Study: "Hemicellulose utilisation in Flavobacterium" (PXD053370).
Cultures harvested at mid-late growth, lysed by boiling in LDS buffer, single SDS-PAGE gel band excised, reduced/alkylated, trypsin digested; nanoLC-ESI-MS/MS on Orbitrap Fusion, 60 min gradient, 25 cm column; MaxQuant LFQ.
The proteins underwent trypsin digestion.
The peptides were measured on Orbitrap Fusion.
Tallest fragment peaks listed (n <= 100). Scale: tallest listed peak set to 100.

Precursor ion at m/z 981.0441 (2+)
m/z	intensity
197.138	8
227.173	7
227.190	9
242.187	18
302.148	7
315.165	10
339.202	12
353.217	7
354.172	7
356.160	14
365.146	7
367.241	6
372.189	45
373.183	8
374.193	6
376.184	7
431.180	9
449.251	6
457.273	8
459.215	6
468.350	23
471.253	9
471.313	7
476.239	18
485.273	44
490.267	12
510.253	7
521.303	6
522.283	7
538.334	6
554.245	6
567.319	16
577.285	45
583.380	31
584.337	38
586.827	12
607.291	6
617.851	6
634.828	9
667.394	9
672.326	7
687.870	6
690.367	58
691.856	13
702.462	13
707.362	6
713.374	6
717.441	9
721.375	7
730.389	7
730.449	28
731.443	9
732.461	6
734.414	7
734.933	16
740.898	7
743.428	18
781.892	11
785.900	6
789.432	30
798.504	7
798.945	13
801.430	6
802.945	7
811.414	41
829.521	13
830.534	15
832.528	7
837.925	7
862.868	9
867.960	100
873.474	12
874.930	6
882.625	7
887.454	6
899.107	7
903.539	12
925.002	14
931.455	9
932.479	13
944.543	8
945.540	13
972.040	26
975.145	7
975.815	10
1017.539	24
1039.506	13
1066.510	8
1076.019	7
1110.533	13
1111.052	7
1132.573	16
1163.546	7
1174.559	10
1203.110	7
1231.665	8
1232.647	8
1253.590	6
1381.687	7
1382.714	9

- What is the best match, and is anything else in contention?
  * IIIKDFVDDIVLTEEAK (firm, 99%)

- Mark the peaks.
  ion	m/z
b(2)	227.17
int. IK	242.19
int. TEEA	431.18
y(4)-NH3	459.22
b(4)	468.35
y(4)	476.24
int. KDFV	490.27
y(5)	577.29
b(5)	583.38
b(10)^2	586.83
y(6)	690.37
b(6)	730.45
b(13)-H2O^2	734.41
b(13)^2	743.43
y(7)	789.43
b(14)-H2O^2	798.95
y(14)^2	811.41
b(7)	829.52
y(15)^2	867.96
b(8)	944.54
precursor-H2O^2	972.04
y(9)	1017.54
y(10)	1132.57
y(11)	1231.67

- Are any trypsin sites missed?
  The count is 1, after K4.